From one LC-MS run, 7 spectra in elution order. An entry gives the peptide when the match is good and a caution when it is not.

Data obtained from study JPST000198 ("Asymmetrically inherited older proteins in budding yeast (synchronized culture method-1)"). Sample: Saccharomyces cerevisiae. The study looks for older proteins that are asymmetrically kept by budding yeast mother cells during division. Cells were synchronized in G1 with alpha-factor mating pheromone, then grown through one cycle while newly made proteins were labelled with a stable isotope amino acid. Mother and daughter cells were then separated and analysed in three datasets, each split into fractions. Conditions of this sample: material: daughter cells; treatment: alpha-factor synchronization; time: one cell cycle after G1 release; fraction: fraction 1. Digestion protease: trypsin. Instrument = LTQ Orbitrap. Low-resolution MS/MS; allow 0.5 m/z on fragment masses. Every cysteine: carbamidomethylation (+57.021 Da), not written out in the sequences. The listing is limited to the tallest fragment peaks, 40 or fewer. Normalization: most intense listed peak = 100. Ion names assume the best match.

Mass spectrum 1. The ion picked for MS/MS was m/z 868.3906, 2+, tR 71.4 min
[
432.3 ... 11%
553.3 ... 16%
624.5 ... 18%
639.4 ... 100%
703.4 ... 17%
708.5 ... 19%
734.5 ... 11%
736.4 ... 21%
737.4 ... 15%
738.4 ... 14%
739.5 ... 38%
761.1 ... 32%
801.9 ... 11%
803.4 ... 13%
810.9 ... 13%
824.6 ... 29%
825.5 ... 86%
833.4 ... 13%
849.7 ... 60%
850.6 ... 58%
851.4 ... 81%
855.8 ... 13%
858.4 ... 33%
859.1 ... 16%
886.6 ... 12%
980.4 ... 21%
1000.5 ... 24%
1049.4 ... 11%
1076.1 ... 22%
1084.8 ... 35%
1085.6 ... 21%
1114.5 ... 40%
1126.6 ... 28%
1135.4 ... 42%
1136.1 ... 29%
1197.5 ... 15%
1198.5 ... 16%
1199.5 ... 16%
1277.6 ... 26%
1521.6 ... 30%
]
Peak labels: {"y7": 833.4}
Plausible peptides: {"EDESALEEETILDDK": "about even"}

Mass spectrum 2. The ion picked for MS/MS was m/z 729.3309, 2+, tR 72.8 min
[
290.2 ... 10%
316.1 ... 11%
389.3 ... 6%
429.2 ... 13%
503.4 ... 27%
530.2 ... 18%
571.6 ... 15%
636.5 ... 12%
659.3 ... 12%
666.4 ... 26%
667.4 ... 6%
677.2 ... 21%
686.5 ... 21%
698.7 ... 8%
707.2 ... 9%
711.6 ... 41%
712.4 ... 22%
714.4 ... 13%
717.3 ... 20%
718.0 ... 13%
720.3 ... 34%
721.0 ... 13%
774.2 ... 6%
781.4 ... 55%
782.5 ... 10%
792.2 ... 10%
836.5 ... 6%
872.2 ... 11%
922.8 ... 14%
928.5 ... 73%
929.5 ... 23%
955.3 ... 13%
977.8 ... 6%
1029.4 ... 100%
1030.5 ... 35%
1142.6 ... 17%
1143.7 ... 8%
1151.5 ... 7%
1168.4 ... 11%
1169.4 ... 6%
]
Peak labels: {"y2": 290.2, "b3": 316.1, "y3": 389.3, "b4": 429.2, "y4": 503.4, "b5": 530.2, "y10²⁺": 636.5, "b6-H2O": 659.3, "y5": 666.4, "y5 isotope": 667.4, "b6": 677.2, "precursor-H2O²⁺": 720.3, "b7-H2O": 774.2, "y6": 781.4, "y6 isotope": 782.5, "b7": 792.2, "y7": 928.5, "y7 isotope": 929.5, "b8": 955.3, "y8": 1029.4, "y8 isotope": 1030.5, "y9": 1142.6, "y9 isotope": 1143.7, "b10-NH3": 1151.5, "b10": 1168.4, "b10 isotope": 1169.4}
Plausible peptides: {"GEEITFDYNVDR": "almost certain"}
Modifications: none; Formula: C63H92N16O24; Monoisotopic mass: 1456.6470 Da

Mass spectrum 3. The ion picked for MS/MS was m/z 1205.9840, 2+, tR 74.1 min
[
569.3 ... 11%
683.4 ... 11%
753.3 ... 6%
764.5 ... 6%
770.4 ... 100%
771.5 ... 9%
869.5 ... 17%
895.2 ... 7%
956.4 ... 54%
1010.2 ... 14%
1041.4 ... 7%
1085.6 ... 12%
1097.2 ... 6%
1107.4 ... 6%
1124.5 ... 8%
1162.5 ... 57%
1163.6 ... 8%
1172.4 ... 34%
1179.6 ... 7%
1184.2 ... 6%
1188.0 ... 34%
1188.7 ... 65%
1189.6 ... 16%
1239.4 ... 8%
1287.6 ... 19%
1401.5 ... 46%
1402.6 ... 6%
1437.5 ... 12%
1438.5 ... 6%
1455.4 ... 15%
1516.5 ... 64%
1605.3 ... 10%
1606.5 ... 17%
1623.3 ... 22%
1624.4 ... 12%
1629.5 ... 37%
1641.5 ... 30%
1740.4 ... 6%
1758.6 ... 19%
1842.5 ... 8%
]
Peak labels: {"y4": 569.3, "y5": 683.4, "y6-NH3": 753.3, "b6-H2O": 764.5, "y6": 770.4, "y6 isotope": 771.5, "y7": 869.5, "b7": 895.2, "y8": 956.4, "b8": 1010.2, "y17²⁺": 1041.4, "y9": 1085.6, "y18-H2O²⁺": 1097.2, "b9-NH3": 1107.4, "b9": 1124.5, "y10": 1172.4, "b10": 1239.4, "y11": 1287.6, "y12": 1401.5, "y12 isotope": 1402.6, "b12-H2O": 1437.5, "b12": 1455.4, "y13": 1516.5, "y14": 1629.5, "b14": 1641.5, "y15": 1758.6, "b16": 1842.5}
Plausible peptides: {"LSECYELDNDSESVSNCFDK": "almost certain"}
Modifications: only the fixed ones; Formula: C98H147N25O42S2; Monoisotopic mass: 2409.9577 Da

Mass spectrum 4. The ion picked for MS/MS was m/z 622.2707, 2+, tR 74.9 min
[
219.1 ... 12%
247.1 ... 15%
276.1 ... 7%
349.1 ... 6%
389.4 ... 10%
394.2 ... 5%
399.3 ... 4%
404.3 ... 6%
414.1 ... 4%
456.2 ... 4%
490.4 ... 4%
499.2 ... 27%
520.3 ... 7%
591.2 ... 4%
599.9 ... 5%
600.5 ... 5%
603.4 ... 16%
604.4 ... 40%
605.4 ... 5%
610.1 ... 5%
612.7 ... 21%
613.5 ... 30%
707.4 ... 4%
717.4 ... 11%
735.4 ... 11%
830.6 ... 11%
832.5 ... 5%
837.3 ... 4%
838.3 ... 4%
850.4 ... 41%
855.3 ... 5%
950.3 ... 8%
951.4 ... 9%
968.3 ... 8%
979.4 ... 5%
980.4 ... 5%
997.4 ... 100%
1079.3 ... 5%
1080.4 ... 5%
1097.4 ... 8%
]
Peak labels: {"a2": 219.1, "b2": 247.1, "y2": 276.1, "y3": 389.4, "b3": 394.2, "y8²⁺": 499.2, "y4": 520.3, "y5-H2O": 603.4, "y5-NH3": 604.4, "y5-NH3 isotope": 605.4, "precursor-H2O²⁺": 613.5, "b6-NH3": 707.4, "y6-H2O": 717.4, "y6": 735.4, "y7-H2O": 832.5, "b7-H2O": 837.3, "b7-NH3": 838.3, "y7": 850.4, "b7": 855.3, "b8-H2O": 950.3, "b8-NH3": 951.4, "b8": 968.3, "y8-H2O": 979.4, "y8-NH3": 980.4, "y8": 997.4, "b9-H2O": 1079.3, "b9-NH3": 1080.4, "b9": 1097.4}
Plausible peptides: {"DMFDNTMIEK": "almost certain"}
Modifications: none; Formula: C52H82N12O19S2; Monoisotopic mass: 1242.5261 Da

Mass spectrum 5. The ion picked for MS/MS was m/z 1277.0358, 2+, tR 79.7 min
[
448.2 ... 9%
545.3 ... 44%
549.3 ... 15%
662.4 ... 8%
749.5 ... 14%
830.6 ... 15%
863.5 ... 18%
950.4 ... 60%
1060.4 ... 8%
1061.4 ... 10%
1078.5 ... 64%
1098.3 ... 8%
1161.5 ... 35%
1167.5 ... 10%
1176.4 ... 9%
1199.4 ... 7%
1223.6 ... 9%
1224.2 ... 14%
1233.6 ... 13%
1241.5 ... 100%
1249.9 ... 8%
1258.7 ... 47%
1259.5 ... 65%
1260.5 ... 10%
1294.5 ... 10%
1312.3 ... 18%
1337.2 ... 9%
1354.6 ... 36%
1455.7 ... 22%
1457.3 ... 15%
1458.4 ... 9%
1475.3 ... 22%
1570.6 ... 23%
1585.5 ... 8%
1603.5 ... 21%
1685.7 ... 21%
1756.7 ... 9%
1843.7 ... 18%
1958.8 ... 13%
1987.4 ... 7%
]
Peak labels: {"y4": 448.2, "y5": 549.3, "y6": 662.4, "y7": 749.5, "y8": 863.5, "y9": 950.4, "y10-H2O": 1060.4, "y10-NH3": 1061.4, "y10": 1078.5, "b10": 1098.3, "y21-H2O²⁺": 1167.5, "y21²⁺": 1176.4, "b11": 1199.4, "y11-H2O": 1223.6, "y22²⁺": 1233.6, "y11": 1241.5, "b12-H2O": 1294.5, "b12": 1312.3, "y12": 1354.6, "y13": 1455.7, "b13": 1475.3, "y14": 1570.6, "b14-H2O": 1585.5, "b14": 1603.5, "y15": 1685.7, "y16": 1756.7, "y17": 1843.7, "y18": 1958.8}
Plausible peptides: {"SNFMDDSADDTLYQSNSLTSADR": "almost certain"}
Modifications: none; Formula: C103H157N29O45S; Monoisotopic mass: 2552.0609 Da

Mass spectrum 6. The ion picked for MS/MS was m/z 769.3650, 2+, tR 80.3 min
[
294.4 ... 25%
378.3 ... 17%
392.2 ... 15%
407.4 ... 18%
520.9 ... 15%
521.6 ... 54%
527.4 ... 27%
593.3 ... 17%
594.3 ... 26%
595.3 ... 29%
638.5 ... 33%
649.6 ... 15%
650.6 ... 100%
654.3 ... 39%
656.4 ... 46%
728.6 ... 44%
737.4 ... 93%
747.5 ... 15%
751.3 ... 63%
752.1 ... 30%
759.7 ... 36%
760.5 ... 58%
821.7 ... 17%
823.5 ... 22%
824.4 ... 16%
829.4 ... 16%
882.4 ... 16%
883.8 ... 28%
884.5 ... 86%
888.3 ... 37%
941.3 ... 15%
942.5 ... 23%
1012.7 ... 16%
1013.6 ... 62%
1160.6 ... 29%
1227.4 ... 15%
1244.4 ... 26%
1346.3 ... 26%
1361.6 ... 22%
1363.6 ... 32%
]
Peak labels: {"y2-H2O": 294.4, "b5": 593.3, "y5-H2O": 595.3, "b6": 650.6, "y7": 888.3, "b12": 1363.6}
Plausible peptides: {"CFPTSGKFTAEHR": "highly likely"}
Modifications: only the fixed ones; Formula: C67H100N20O20S; Monoisotopic mass: 1536.7143 Da

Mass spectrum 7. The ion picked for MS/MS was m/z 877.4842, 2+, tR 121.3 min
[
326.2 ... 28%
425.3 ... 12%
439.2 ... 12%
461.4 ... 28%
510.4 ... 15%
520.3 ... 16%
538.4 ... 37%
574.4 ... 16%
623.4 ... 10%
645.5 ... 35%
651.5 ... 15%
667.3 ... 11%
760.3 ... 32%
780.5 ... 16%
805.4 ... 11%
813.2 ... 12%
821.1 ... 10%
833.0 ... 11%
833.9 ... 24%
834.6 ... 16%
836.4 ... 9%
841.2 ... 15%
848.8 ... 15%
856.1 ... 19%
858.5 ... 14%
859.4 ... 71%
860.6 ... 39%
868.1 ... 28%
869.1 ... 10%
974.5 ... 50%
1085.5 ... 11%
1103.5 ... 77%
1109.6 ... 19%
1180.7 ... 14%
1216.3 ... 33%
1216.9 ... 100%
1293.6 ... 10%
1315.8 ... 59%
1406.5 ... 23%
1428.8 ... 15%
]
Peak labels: {"b3": 326.2, "b4": 439.2, "y4": 461.4, "b5-H2O": 520.3, "b5": 538.4, "y5": 574.4, "a6": 623.4, "y6": 645.5, "b6": 651.5, "y7": 760.3, "b7": 780.5, "y15²⁺": 821.1, "y8": 859.4, "y8 isotope": 860.6, "y9": 974.5, "y10-H2O": 1085.5, "y10": 1103.5, "b10": 1109.6, "b11": 1180.7, "y11": 1216.9, "b12": 1293.6, "y12": 1315.8, "y13": 1428.8}
Plausible peptides: {"IPDIVLEDVDALLNSK": "almost certain"}
Modifications: none; Formula: C78H132N18O27; Monoisotopic mass: 1752.9509 Da